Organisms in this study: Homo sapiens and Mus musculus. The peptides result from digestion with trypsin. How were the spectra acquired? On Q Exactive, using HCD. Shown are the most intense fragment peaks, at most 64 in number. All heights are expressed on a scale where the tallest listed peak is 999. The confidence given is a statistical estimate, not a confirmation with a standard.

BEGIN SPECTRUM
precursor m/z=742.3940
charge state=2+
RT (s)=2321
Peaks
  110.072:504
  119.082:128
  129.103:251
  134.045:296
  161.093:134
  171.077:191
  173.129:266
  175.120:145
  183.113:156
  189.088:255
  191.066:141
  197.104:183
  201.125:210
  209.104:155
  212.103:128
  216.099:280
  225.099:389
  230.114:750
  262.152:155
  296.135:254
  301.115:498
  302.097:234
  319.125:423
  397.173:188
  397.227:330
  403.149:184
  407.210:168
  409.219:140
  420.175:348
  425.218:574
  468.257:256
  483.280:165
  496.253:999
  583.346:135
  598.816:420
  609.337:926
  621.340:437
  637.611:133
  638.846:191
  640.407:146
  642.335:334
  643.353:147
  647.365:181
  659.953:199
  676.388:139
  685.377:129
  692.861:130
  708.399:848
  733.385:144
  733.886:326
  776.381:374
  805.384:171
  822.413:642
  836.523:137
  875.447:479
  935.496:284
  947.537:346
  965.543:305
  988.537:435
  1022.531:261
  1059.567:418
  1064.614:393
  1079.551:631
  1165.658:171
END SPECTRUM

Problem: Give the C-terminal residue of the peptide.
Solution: Aspartate, symbol D.

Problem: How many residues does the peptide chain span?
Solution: 14 amino acid residues.

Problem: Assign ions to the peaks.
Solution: 110.072 imm(H), 134.045 y1, 161.093 int. TS-CO, 171.077 int. TS-H2O, 173.129 a2, 183.113 b2-H2O, 189.088 int. TS, 191.066 y2, 197.104 int. SH-CO, 201.125 b2, 209.104 int. HA, 212.103 int. TQ-H2O, 225.099 int. SH, 230.114 int. TQ, 296.135 int. SHA, 301.115 y3-H2O, 302.097 y3-NH3, 319.125 y3, 403.149 y4-NH3, 407.210 b4-H2O, 409.219 int. SHAI, 420.175 y4, 425.218 b4, 468.257 a5, 483.280 b9^2, 496.253 b5, 598.816 y11^2, 609.337 b6, 638.846 b12-NH3^2, 642.335 y12^2, 647.365 b12^2, 692.861 y13^2, 708.399 b7, 733.385 parent-H2O^2, 733.886 parent-NH3^2, 776.381 y7, 875.447 y8, 947.537 b9-H2O, 965.543 b9, 988.537 y9, 1059.567 y10, 1064.614 b10, 1165.658 b11

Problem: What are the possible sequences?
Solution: VTSHAIVKEVTQGD
Assignment confidence: 99%

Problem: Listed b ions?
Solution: b2, b4, b5, b6, b7, b9, b10, b11 and b12.